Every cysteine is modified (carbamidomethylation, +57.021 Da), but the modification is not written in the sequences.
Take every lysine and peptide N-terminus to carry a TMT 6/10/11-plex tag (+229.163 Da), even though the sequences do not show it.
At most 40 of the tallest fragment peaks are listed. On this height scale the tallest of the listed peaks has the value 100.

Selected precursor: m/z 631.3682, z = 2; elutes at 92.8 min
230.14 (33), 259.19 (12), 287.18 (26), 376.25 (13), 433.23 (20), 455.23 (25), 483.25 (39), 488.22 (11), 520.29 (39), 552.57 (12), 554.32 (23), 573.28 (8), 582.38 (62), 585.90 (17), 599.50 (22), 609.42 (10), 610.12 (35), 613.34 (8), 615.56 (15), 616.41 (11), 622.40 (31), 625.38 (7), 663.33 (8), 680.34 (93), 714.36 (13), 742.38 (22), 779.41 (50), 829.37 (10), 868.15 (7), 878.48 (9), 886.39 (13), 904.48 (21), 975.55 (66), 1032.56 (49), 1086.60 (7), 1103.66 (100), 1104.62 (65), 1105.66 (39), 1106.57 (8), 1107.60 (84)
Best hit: GPVVCSGK (0.99)
PTMs: only the fixed ones; Molecular formula: C49[13C]8H98N12[15N]2O15S; Monoisotopic mass: 1260.7266 Da; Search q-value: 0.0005; Species: Bos taurus; Precursor neutral mass: 1260.722 Da; Peptide ends: one end was not made by the enzyme; Order not shown by the fragments: none
Fragment ions:
y4 680.34
y7 975.55
b4 582.38
y5 779.41
y3 520.29
b3 483.25
precursor-H2O^2+ 622.40
b1 287.18
a3 455.23
a4 554.32
b5 742.38
y2 433.23
y1 376.25
b7 886.39
a5 714.36
a1 259.19
y7^2+ 488.22
b6 829.37
y6 878.48
y4-NH3 663.33

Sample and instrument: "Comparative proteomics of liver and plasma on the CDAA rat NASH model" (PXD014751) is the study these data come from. The material is from Rattus norvegicus. Cleavage enzyme: trypsin. Peptides were fragmented with CID and the spectra were recorded on Orbitrap Fusion Lumos. Fragments were measured at unit resolution, so match them within 0.5 m/z.